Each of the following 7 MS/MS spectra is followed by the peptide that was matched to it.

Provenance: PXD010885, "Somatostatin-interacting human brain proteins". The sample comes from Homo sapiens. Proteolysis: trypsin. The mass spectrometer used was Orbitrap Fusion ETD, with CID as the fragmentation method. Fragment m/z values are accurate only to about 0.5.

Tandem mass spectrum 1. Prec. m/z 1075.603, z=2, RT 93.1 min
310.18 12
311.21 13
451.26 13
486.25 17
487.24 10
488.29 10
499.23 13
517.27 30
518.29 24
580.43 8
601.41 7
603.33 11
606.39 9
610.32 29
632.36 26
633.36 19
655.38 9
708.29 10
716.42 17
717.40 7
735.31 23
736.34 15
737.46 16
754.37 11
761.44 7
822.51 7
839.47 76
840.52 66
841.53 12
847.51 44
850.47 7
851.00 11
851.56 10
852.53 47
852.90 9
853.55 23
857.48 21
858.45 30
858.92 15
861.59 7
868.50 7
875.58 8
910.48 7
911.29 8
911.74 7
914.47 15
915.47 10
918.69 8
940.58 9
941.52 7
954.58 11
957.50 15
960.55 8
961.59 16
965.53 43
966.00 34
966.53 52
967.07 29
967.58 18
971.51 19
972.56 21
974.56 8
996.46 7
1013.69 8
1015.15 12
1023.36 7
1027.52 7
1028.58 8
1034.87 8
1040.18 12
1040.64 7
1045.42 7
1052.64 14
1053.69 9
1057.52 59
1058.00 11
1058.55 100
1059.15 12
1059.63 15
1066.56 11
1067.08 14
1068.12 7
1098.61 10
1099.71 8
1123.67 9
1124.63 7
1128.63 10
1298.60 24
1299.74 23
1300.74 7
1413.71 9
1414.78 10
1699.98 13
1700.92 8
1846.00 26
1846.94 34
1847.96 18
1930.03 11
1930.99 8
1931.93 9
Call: [+304.2054]-K[+304.2054]DAEAWFNEK[+304.2054]
Conf.: 0.90
Modified residues: an iTRAQ 8-plex tag on the N-terminus, an iTRAQ 8-plex tag on K1 and an iTRAQ 8-plex tag on K10
Molecular formula: C77[13C]21H152N23[15N]3O27
Share of listed intensity explained: 15%
Neutral mass: 2149.191 Da
Fragment ions: y1 (451.26), y2 (580.43), y5 (1027.52), y6 (1098.61), y8 (1298.60), y9 (1413.71), b1 (737.46), b2 (852.53), b4 (1052.64), b5 (1123.67), b6²⁺ (655.38), b9 (1699.98), b9²⁺ (850.47), precursor-H2O²⁺ (1066.56), b4 13C (1053.69), y6 13C (1099.71), b5 13C (1124.63), y8 13C (1299.74), b9 13C (1700.92)

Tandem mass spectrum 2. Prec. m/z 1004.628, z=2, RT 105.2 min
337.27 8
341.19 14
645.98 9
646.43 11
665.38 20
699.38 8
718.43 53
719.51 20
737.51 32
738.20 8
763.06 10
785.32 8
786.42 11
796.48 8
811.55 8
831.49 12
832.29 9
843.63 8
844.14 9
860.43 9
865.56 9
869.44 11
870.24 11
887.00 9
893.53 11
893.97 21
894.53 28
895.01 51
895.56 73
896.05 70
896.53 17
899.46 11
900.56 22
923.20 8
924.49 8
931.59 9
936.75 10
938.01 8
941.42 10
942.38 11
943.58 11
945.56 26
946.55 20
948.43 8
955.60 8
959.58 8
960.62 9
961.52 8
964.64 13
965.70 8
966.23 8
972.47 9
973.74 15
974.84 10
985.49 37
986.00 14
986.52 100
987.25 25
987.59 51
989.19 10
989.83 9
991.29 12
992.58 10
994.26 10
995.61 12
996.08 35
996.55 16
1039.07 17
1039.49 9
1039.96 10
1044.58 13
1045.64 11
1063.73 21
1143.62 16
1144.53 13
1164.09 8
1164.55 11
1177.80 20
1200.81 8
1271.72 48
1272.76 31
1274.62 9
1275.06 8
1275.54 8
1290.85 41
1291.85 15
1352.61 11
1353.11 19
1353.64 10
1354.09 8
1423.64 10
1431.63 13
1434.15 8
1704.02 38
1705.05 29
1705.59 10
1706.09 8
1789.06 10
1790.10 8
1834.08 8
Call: [+304.2054]-K[+304.2054]QVVNIPSFIVR
Conf.: 0.99
Modified residues: an iTRAQ 8-plex tag on the N-terminus and an iTRAQ 8-plex tag on K1
Molecular formula: C79[13C]14H158N24[15N]2O22
Share of listed intensity explained: 25%
From protein: Small ribosomal subunit protein uS4 (RPS9, P46781)
Neutral mass: 2007.241 Da
Fragment ions: y6 (718.43), y7 (831.49), y8 (945.56), y9 (1044.58), y10 (1143.62), y11 (1271.72), b1 (737.51), b2 (865.56), b3 (964.64), b4 (1063.73), b5 (1177.80), b6 (1290.85), b8²⁺ (738.20), b11 (1834.08), a3 (936.75), precursor-H2O²⁺ (995.61), y6 13C (719.51), b3 13C (965.70), y10 13C (1144.53), y11 13C (1272.76), b6 13C (1291.85)

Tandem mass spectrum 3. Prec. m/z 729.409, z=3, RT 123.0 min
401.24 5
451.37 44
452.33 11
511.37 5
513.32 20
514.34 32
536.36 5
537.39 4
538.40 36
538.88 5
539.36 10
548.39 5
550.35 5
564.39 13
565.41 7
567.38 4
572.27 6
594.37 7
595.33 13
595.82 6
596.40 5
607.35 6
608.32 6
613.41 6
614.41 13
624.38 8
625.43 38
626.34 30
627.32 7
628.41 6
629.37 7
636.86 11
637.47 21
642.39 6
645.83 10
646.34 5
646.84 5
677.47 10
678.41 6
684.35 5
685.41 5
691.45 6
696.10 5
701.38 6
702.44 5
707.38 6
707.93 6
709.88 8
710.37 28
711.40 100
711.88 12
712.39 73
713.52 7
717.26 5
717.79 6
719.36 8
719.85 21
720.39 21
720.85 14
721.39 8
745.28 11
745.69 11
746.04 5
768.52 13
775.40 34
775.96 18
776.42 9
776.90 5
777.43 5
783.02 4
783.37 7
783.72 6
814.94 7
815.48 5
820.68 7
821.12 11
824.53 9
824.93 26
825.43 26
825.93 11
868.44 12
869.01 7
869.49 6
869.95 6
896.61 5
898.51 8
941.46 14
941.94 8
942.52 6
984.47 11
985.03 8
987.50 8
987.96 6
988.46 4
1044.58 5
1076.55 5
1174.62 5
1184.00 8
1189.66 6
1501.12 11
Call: [+304.2054]-FGGGNPELLTQMVSK[+304.2054]
Conf.: 0.90
Modified residues: an iTRAQ 8-plex tag on the N-terminus and an iTRAQ 8-plex tag on K15
Molecular formula: C83[13C]14H160N24[15N]2O28S
Share of listed intensity explained: 25%
From protein: Trifunctional enzyme subunit alpha, mitochondrial (HADHA, P40939)
Neutral mass: 2185.205 Da
Fragment ions: y1 (451.37), y2 (538.40), y3 (637.47), y4 (768.52), y5 (896.61), b8 (1076.55), b8²⁺ (538.88), b9 (1189.66), b10²⁺ (645.83), b11²⁺ (710.37), b12²⁺ (775.40), b13²⁺ (825.43), b3-H2O (548.39), b5-NH3 (720.39), b10-H2O²⁺ (636.86), b9²⁺ or a4 (595.33), b14²⁺ or y14²⁺ (868.44)

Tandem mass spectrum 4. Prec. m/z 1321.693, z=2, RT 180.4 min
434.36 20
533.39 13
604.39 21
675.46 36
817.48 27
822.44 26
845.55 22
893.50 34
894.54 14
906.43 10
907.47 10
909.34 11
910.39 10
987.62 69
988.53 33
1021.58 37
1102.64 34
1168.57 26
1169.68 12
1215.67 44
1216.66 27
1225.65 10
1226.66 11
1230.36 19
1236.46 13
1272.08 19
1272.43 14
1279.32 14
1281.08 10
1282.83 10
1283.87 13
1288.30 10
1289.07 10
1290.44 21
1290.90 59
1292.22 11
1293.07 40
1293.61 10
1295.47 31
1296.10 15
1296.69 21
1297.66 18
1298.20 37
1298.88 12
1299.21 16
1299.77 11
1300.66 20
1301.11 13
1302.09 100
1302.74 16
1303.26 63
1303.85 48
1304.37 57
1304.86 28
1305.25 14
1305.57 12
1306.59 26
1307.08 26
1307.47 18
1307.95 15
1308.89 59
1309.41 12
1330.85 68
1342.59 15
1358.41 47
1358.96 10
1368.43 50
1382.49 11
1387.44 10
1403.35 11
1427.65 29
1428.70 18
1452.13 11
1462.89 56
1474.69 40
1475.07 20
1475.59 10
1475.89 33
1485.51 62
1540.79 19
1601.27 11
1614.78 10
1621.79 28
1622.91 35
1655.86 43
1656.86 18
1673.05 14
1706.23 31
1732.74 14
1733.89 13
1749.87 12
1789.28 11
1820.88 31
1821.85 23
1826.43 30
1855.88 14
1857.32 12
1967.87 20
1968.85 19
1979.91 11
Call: [+304.2054]-EVAAFAQFGSDLDAATQQLLSR
Conf.: 0.99
Modified residues: an iTRAQ 8-plex tag on the N-terminus
Molecular formula: C109[13C]7H184N31[15N]O38
Share of listed intensity explained: 35%
From protein: ATP synthase F(1) complex subunit alpha, mitochondrial (ATP5F1A, P25705)
Neutral mass: 2641.371 Da
Fragment ions: y7 (845.55), y9 (987.62), y10 (1102.64), y11 (1215.67), y12 (1330.85), y14 (1474.69), y15 (1621.79), y16 (1749.87), y17 (1820.88), y18 (1967.87), b1 (434.36), b2 (533.39), b3 (604.39), b4 (675.46), b5 (822.44), b6 (893.50), b7 (1021.58), b8 (1168.57), b9 (1225.65), b11 (1427.65), b12 (1540.79), b13 (1655.86), b6 13C (894.54), y9 13C (988.53), b8 13C (1169.68), y11 13C (1216.66), b11 13C (1428.70), b13 13C (1656.86), y17 13C (1821.85), y18 13C (1968.85)

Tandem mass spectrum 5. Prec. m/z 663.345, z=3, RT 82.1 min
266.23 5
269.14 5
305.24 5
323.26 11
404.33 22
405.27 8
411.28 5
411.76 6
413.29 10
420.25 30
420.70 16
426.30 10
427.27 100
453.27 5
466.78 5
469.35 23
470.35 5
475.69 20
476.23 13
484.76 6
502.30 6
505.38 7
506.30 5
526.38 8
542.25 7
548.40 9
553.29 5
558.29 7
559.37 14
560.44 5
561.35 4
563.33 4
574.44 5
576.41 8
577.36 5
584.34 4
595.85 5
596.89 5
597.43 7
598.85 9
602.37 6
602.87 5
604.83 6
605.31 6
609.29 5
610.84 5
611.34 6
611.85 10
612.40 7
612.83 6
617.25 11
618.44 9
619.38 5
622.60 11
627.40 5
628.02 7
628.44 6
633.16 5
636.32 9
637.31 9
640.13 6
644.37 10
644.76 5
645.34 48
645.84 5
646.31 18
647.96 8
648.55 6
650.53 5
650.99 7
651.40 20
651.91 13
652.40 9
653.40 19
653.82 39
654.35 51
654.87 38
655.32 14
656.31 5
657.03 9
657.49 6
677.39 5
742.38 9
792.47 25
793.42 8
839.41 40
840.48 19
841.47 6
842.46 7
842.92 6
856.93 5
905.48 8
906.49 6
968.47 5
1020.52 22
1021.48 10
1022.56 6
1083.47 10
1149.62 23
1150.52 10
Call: [+304.2054]-VTATDLDEPDTLHTR
Conf.: 0.99
Modified residues: an iTRAQ 8-plex tag on the N-terminus
Molecular formula: C77[13C]7H138N23[15N]O31
Share of listed intensity explained: 28%
From protein: Desmocollin-1 (DSC1, Q08554)
Neutral mass: 1987.013 Da
Fragment ions: y3 (413.29), y4 (526.38), y5 (627.40), y6 (742.38), y7 (839.41), y7²⁺ (420.25), y8 (968.47), y8²⁺ (484.76), y9 (1083.47), y9²⁺ (542.25), y10²⁺ (598.85), b1 (404.33), b2 (505.38), b3 (576.41), b4 (677.39), b5 (792.47), b6 (905.48), b7 (1020.52), b8 (1149.62), b13²⁺ (856.93), a3 (548.40), b1 13C (405.27), b5 13C (793.42), y7 13C (840.48), b7 13C (1021.48), b8 13C (1150.52)

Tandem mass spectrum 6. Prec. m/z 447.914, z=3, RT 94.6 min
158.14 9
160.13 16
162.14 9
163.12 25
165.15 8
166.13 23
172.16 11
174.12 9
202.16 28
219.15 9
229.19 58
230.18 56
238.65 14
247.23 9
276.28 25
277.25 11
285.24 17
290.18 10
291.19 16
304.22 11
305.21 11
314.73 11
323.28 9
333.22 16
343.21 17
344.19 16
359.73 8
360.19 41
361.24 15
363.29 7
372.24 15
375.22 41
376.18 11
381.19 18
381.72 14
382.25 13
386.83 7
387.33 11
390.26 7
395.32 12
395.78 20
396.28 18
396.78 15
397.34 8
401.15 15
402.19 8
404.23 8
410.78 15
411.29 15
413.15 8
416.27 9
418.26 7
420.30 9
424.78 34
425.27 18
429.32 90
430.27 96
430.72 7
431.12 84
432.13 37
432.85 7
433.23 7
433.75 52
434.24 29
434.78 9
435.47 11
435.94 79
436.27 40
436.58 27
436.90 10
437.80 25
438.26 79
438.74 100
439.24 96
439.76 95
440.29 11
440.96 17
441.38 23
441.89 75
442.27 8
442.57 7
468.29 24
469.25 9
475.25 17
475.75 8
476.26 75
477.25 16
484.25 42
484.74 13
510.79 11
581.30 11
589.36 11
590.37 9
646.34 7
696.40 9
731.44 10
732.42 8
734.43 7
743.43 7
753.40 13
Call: [+304.2054]-YLDGLTAER
Conf.: 0.99
Modified residues: an iTRAQ 8-plex tag on the N-terminus
Molecular formula: C52[13C]7H96N15[15N]O19
Share of listed intensity explained: 21%
From protein: Keratin, type II cytoskeletal 2 epidermal (KRT2, P35908)
Neutral mass: 1340.720 Da
Fragment ions: y2 (304.22), y3 (375.22), y4 (476.26), y4²⁺ (238.65), y5 (589.36), y6 (646.34), y7²⁺ (381.19), b1 (468.29), b2 (581.30), b3 (696.40), b4 (753.40), b5²⁺ (433.75), b6²⁺ (484.25), y7-H2O (743.43), b5-H2O²⁺ (424.78), precursor-H2O³⁺ (441.89), y3 13C (376.18), b1 13C (469.25), y4 13C (477.25)

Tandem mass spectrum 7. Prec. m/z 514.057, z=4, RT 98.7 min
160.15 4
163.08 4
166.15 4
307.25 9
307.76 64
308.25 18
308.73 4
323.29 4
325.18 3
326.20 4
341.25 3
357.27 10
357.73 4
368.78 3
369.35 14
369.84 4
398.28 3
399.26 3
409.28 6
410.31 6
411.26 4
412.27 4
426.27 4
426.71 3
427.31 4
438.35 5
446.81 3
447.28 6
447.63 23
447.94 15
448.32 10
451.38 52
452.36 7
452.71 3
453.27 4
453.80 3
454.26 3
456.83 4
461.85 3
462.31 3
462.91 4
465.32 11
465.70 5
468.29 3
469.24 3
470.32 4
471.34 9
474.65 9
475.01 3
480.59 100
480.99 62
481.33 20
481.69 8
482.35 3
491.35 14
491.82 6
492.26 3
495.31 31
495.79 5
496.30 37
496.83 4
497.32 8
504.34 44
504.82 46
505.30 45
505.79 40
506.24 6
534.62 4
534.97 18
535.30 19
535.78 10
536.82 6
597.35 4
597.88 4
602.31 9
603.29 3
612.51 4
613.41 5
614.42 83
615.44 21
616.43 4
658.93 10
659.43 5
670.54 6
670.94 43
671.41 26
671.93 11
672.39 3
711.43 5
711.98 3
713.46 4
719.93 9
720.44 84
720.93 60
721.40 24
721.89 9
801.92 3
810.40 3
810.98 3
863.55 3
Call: [+304.2054]-K[+304.2054]PFPDFVYK[+304.2054]
Conf.: 0.95
Modified residues: an iTRAQ 8-plex tag on the N-terminus, an iTRAQ 8-plex tag on K1 and an iTRAQ 8-plex tag on K9
Molecular formula: C79[13C]21H153N20[15N]3O22
Share of listed intensity explained: 29%
From protein: Dihydropyrimidinase-related protein 2 (DPYSL2, Q16555)
Neutral mass: 2052.199 Da
Fragment ions: y1 (451.38), y2 (614.42), y2²⁺ (307.76), y3 (713.46), y3²⁺ (357.27), y8²⁺ (658.93), b1²⁺ (369.35), b3²⁺ (491.35), b6²⁺ (670.94), b7²⁺ (720.44), y1 13C (452.36), y2 13C (615.44)